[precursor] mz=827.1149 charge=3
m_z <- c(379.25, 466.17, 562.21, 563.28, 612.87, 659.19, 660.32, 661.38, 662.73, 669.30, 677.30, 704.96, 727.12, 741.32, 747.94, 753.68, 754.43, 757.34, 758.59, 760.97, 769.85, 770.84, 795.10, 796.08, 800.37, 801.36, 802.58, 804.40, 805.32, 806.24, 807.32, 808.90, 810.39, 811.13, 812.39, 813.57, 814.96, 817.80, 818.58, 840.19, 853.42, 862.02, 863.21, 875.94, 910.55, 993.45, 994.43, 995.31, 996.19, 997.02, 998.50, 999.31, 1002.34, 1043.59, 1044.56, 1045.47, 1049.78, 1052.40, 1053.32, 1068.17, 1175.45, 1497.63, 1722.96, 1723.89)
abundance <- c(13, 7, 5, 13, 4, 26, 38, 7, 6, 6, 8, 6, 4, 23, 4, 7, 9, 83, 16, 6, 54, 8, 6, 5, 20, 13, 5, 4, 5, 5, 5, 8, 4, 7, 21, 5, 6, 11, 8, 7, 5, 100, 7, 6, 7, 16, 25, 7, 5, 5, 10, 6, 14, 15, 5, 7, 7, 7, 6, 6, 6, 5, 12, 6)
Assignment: (tmt)-DRPWLTPEEQGIAPPPPPPR, 99%
PTMs: a TMT 6/10/11-plex tag on the N-terminus
Bonds covered: 8 of 19
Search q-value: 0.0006
Protein's organism: Paratrimastix pyriformis
Neutral mass: 2478.323 Da
Residues whose order the peaks leave open: R2-E8, Q10-G11, I12-A13, P17-R20
Peak labels:
| m/z | ion |
|---|---|
| 379.25 | y7(2+) |
| 466.17 | y4 |
| 563.28 | y5 |
| 612.87 | b8(2+) |
| 660.32 | y6 |
| 661.38 | y6 isotope |
| 677.30 | b9(2+) |
| 741.32 | y14(2+) or b10(2+) |
| 757.34 | y7 |
| 760.97 | b11-18(2+) |
| 769.85 | b11(2+) |
| 810.39 | y8-18 |
| 817.80 | b12-18(2+) or b12-17(2+) |
| 862.02 | b13(2+) |
| 910.55 | b14(2+) |
| 998.50 | y10 or b6 |
| 1068.17 | y19(2+) |
| 1722.96 | b13 |
| 1723.89 | b13 isotope |

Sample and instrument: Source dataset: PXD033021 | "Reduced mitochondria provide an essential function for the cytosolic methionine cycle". Derived from Paratrimastix pyriformis. Conditions of this sample: material: cells; tmt channels: differential centrifugation subcellular fractions (LOPIT). Proteins were digested with trypsin. The instrument in this experiment was Orbitrap Fusion; ions were fragmented by CID. Fragments were measured at unit resolution, so match them within 0.5 m/z.